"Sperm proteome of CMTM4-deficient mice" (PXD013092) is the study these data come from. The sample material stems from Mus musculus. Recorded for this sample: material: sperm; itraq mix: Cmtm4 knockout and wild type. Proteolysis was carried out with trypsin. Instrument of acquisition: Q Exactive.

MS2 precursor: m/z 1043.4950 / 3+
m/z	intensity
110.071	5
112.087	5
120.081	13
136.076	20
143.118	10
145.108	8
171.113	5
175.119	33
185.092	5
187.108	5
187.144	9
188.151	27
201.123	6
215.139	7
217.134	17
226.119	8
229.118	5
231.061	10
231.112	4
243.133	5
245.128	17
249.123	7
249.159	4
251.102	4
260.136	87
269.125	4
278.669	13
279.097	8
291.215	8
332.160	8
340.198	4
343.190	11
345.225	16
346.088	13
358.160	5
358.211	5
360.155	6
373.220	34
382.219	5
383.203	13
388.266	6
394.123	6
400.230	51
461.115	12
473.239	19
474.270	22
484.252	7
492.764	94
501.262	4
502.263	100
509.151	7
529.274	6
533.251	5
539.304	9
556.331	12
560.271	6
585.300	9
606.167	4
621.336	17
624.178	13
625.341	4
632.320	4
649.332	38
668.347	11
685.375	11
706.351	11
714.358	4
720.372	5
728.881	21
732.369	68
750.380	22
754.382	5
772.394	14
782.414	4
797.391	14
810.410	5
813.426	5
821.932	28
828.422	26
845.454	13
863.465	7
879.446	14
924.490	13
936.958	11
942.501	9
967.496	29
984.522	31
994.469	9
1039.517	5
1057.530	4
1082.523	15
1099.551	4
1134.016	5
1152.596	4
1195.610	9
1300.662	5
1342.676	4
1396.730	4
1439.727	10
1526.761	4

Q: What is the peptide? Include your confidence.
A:
- [iTRAQ4plex]-DLEFTIYDDDDVSPFLDGLEERPQR (firm, 99%)

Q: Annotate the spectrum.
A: imm R-NH3 (112.087), imm F (120.081), imm Y (136.076), internal GL-CO (143.118), whole tag (145.108), internal GL (171.113), y1 (175.119), internal SP (185.092), internal VS (187.108), internal TI-CO (187.144), internal LD-CO (201.123), internal TI (215.139), internal PF-CO (217.134), internal PQ (226.119), internal LD (229.118), internal DD (231.061), internal FT-H2O (231.112), internal LE (243.133), internal PF (245.128), internal FT (249.123), internal YD-CO (251.102), b1 (260.136), y4++ (278.669), internal YD (279.097), internal SPF (332.160), y5++ (343.190), a2 (345.225), internal DDD (346.088), internal PFL (358.211), b2 (373.220), y3-H2O (382.219), y3-NH3 (383.203), internal YDD (394.123), y3 (400.230), internal DDDD (461.115), internal PFLD (473.239), a3 (474.270), b3-H2O (484.252), y8++ (492.764), b3 (502.263), internal YDDD (509.151), y4-NH3 (539.304), y4 (556.331), a4 (621.336), b4 (649.332), y5-NH3 (668.347), y5 (685.375), y12-NH3++ (720.372), y12++ (728.881), b5-H2O (732.369), b5 (750.380), y13++ (772.394), y6-NH3 (797.391), y14++ (821.932), b6-H2O (845.454), b6 (863.465), y15++ (879.446), y16++ (936.958), y8-NH3 (967.496), y8 (984.522), y17++ (994.469), y9-NH3 (1082.523), y9 (1099.551), y10-NH3 (1195.610), y11-NH3 (1342.676), y12-NH3 (1439.727), y13-NH3 (1526.761)